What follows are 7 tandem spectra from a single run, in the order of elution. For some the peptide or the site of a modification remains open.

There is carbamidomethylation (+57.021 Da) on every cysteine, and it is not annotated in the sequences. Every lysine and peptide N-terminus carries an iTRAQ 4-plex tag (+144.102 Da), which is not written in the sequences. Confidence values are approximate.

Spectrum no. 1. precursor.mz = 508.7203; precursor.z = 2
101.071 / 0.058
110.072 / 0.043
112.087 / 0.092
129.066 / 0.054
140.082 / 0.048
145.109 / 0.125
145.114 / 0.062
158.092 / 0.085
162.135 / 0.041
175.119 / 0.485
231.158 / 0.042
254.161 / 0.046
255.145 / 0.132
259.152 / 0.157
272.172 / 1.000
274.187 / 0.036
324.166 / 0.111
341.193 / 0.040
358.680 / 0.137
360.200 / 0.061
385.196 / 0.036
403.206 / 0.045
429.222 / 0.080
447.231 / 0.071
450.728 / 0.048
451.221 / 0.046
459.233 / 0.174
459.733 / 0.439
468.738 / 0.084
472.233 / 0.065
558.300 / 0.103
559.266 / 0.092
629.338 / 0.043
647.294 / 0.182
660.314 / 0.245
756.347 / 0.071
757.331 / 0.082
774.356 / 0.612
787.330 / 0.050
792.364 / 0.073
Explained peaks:
mz,ion
112.087,Imm-R-NH3
145.109,whole tag
158.092,y1-NH3
175.119,y1
231.158,a1
254.161,y2-H2O
255.145,y2-NH3
259.152,b1
272.172,y2
341.193,y3-H3PO4
360.200,b2
429.222,b3-H2O
447.231,b3
459.733,prec-H3PO4(2+)
472.233,y4-H3PO4
559.266,y5-H3PO4
647.294,b5-H3PO4
660.314,y6-H3PO4
Matches:
1) NTSMS(+79.97)PR | 99%
Calculated mass: 1015.4280 Da; Bond coverage: 5 of 6; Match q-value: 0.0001; Organism: Mus musculus

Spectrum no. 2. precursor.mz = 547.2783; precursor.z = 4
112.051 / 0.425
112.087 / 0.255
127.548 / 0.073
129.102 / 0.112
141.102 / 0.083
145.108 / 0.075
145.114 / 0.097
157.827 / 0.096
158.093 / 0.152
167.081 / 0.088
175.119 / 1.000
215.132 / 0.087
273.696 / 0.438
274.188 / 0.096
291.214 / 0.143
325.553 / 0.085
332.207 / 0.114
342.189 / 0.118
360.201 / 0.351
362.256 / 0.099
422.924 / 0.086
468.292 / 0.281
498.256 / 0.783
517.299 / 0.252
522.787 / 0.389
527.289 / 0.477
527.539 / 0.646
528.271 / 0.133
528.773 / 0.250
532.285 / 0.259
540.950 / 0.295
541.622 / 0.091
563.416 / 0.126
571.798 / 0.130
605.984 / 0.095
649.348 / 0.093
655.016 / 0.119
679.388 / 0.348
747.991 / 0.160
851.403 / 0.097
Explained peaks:
mz,ion
112.087,Imm-R-NH3
145.108,whole tag
158.093,y1-NH3
175.119,y1
274.188,y2
332.207,a3
342.189,b3-H2O
360.201,b3
468.292,y4
517.299,y9(2+)
522.787,prec-H3PO4(4+)
528.271,b11-H3PO4(2+)
679.388,y6
851.403,b16-NH3(2+)
Matches:
1) GGTPAGSTRGS(+79.97)PTRPNPPVR | 65%
2) GGTPAGS(+79.97)TRGSPTRPNPPVR | 15%
3) GGTPAGST(+79.97)RGSPTRPNPPVR | 10%
The site of the modification is ambiguous.
Organism: Mus musculus

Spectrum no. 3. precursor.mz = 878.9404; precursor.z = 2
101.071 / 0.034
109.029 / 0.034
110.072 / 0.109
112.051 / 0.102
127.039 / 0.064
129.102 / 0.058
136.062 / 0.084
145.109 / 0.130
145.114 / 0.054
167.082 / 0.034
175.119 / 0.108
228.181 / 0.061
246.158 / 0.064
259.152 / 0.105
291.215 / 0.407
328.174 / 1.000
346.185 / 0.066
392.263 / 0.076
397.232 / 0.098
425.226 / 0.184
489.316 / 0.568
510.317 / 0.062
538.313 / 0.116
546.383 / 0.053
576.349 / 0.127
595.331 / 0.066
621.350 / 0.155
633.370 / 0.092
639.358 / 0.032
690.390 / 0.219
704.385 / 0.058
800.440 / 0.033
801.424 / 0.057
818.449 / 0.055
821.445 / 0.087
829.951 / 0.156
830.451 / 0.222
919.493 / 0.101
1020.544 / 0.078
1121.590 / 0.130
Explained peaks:
mz,ion
101.071,Imm-Q
145.109,whole tag
259.152,b2
291.215,y1
328.174,b3-H3PO4
392.263,y2
425.226,b4-H3PO4
489.316,y3
538.313,b5-H3PO4
576.349,y4
633.370,y5
639.358,b6-H3PO4
690.390,y6
800.440,y7-H2O
801.424,y7-NH3
818.449,y7
829.951,prec-H3PO4(2+)
830.451,prec-H3PO4(2+) 13C
919.493,y8
1020.544,y9
1121.590,y10
Matches:
1) GGS(+79.97)PLTTTQGGSPTK | 99%
Calculated mass: 1755.8648 Da; Bond coverage: 11 of 14; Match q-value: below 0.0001; Organism: Mus musculus

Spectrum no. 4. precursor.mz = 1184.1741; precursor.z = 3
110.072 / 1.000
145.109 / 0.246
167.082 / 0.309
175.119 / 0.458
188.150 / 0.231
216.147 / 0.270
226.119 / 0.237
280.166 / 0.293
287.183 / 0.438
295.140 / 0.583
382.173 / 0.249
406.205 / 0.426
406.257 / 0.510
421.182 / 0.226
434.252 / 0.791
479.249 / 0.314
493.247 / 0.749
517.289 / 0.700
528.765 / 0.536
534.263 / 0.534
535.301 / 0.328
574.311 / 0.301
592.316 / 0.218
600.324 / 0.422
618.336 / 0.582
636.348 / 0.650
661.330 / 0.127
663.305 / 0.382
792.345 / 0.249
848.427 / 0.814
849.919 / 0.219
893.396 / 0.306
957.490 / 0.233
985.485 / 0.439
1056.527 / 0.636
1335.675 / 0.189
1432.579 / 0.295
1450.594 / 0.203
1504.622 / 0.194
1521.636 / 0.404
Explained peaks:
mz,ion
110.072,Imm-H
145.109,whole tag
175.119,y1
188.150,a1
216.147,b1
226.119,internal-PQ
287.183,b2
406.205,y4
406.257,a3
421.182,internal-PDHA
434.252,b3
493.247,b8(2+)
517.289,b4-H2O
528.765,b9(2+)
534.263,y5
535.301,b4
618.336,b5-H2O
636.348,b5
663.305,y6
792.345,y7
848.427,b7
893.396,y8
957.490,a8
985.485,b8
1056.527,b9
1335.675,b12-H3PO4
1450.594,y14-H3PO4
1521.636,y15-H3PO4
Matches:
1) AAFTTPDHAPLS(+79.97)PQSSVASSGS(+79.97)EQTEEQGSSR | 35%
2) AAFTTPDHAPLS(+79.97)PQSSVASS(+79.97)GSEQTEEQGSSR | 30%
3) AAFTTPDHAPLS(+79.97)PQSSVAS(+79.97)SGSEQTEEQGSSR | 20%
The site of the modification is ambiguous.
Organism: Mus musculus

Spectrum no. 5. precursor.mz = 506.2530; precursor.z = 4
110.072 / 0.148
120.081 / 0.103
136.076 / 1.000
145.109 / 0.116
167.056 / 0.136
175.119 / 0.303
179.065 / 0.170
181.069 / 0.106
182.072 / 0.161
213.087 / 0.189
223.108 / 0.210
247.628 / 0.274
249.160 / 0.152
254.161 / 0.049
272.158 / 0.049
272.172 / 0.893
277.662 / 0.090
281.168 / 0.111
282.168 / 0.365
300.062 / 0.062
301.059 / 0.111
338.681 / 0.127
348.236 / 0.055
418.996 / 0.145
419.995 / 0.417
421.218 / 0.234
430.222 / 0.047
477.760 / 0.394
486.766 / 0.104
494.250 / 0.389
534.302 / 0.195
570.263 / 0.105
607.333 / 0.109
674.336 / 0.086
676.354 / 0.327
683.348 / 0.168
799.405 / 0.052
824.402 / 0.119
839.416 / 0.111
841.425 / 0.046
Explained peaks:
mz,ion
110.072,Imm-H
136.076,Imm-Y
145.109,whole tag
175.119,y1
213.087,internal-PD
247.628,b3(2+)
254.161,y2-H2O
272.158,internal-LGT
272.172,y2
277.662,y5-H3PO4(2+)
282.168,b1
338.681,b5-H2O(2+)
421.218,y8-H3PO4(2+)
477.760,y9-H3PO4(2+)
494.250,b3
534.302,y10-H3PO4(2+)
607.333,b4
676.354,b5-H2O
839.416,b6-H2O
841.425,y8-H3PO4
Matches:
1) HPDISYILGTEGRS(+79.97)PR | 98%
Calculated mass: 2020.9853 Da; Bond coverage: 5 of 15; Organism: Mus musculus

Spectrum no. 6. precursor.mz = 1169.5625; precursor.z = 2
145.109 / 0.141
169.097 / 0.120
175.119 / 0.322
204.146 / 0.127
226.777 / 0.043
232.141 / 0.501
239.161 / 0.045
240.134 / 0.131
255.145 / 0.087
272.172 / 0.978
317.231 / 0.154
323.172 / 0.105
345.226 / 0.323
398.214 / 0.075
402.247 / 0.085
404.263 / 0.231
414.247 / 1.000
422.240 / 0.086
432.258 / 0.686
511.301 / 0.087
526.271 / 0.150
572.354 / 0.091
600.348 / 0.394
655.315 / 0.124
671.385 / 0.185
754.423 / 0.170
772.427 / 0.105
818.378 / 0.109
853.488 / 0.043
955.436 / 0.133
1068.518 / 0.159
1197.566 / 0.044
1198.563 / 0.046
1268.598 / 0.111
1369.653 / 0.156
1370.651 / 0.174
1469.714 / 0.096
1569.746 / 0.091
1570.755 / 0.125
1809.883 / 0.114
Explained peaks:
mz,ion
145.109,whole tag
169.097,internal-PA
175.119,y1
204.146,a1
232.141,b1
240.134,internal-PAA
255.145,y2-NH3
272.172,y2
317.231,a2
345.226,b2
398.214,y4-H3PO4
404.263,a3
414.247,b3-H2O
432.258,b3
511.301,b4-H2O
526.271,y5-H3PO4
572.354,a5
600.348,b5
655.315,y6-H3PO4
671.385,b6
754.423,b7-H2O
772.427,b7
818.378,y7-H3PO4
853.488,b8-H2O
955.436,y8-H3PO4
1068.518,y9-H3PO4
1197.566,y10-H3PO4
1198.563,y10-H3PO4 13C
1268.598,y11-H3PO4
1369.653,y12-H3PO4
1370.651,y12-H3PO4 13C
Matches:
1) SLSPAATVTAELHYEQGS(+79.97)PR | 99%
Calculated mass: 2337.1124 Da; Bond coverage: 8 of 19; Organism: Mus musculus

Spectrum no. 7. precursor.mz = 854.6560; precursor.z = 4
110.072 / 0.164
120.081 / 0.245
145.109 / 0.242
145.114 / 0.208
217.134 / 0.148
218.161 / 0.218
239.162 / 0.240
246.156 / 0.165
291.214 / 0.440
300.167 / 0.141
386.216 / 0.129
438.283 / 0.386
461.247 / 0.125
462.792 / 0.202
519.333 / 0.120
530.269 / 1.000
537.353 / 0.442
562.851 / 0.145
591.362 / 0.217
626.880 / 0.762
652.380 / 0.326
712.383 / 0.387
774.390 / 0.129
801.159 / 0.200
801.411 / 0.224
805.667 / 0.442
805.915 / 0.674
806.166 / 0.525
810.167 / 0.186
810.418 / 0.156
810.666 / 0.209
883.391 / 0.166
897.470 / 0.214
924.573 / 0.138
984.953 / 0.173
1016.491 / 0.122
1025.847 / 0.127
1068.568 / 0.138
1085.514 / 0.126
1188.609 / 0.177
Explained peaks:
mz,ion
120.081,Imm-F
145.109,whole tag
218.161,a1
246.156,b1
291.214,y1
386.216,b3-H2O
438.283,y2
461.247,b4
462.792,y5(2+)
519.333,y6(2+)
530.269,b5-H3PO4
537.353,y3
562.851,y7(2+)
591.362,y8(2+)
626.880,y9(2+)
652.380,y4
712.383,y17(3+)
774.390,b7-H3PO4
897.470,y14-NH3(2+)
924.573,y5
1016.491,b10-H3PO4
Matches:
1) TGTGS(+79.97)PFAGNS(+79.97)PAREGEQDAGSLKDVFK | 95%
Calculated mass: 3414.5860 Da; Bond coverage: 12 of 27; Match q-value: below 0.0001; Organism: Mus musculus

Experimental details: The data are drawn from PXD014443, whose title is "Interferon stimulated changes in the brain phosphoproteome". The material is from Mus musculus. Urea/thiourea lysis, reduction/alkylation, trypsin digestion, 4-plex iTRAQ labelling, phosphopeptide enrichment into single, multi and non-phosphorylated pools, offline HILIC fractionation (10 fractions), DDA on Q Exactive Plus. Sample details: material: primary astrocytes; extract: singly phosphorylated peptides; fraction: 2. The peptides result from digestion with trypsin.